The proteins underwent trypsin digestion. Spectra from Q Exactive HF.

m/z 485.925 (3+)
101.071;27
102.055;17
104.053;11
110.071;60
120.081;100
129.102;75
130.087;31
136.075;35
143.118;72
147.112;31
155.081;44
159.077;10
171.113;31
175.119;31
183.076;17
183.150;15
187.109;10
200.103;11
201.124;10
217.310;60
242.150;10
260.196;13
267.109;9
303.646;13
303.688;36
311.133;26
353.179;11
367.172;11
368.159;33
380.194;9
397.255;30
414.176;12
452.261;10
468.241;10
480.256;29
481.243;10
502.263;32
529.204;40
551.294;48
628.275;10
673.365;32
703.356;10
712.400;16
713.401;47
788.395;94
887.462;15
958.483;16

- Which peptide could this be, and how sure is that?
  QAQGLAVDFEHIK
Confidence: almost certain, 99%

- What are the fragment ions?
  y1 (147.112), y2 (260.196), y3 (397.255), y5 (673.365), y6 (788.395), y7 (887.462), b2 (200.103), y1-H2O (129.102), y1-NH3 (130.087), b2-NH3 (183.076), b3-NH3 (311.133), b4-H2O (367.172), b4-NH3 (368.159), b5-NH3 (481.243), b6-H2O (551.294), a1 (101.071), int GL-CO (143.118), int GL (171.113), int GLA (242.150), int EH (267.109), int EHI (380.194), int FEH (414.176), int DFEH (529.204), imm(E) (102.055), imm(H) (110.071), imm(F) (120.081)